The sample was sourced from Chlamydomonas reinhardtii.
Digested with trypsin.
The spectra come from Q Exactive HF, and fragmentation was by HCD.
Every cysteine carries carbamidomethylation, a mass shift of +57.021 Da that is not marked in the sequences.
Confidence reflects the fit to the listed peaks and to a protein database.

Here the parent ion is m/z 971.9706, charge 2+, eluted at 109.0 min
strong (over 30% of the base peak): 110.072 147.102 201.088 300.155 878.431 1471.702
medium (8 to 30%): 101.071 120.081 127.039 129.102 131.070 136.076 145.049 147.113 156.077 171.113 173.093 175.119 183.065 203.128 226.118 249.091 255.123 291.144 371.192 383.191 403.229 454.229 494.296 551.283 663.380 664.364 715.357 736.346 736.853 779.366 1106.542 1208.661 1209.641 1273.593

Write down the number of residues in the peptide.
17 amino acid residues.

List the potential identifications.
AEVATPTSNCTFLTFQR, near certain, 99%

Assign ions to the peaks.
101.07 -> immonium Q, 120.08 -> immonium F, 173.09 -> a2, 175.12 -> y1, 201.09 -> b2, 300.16 -> b3, 371.19 -> b4, 454.23 -> b5-H2O, 551.28 -> y4, 664.36 -> y5, 736.35 -> y12^2, 736.85 -> y12^2 isotope, 1273.59 -> y10, 1471.70 -> y12

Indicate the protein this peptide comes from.
Cyclic nucleotide-binding domain-containing protein (CHLRE_16g674550v5, A0A2K3CVH6), residues 444 to 460.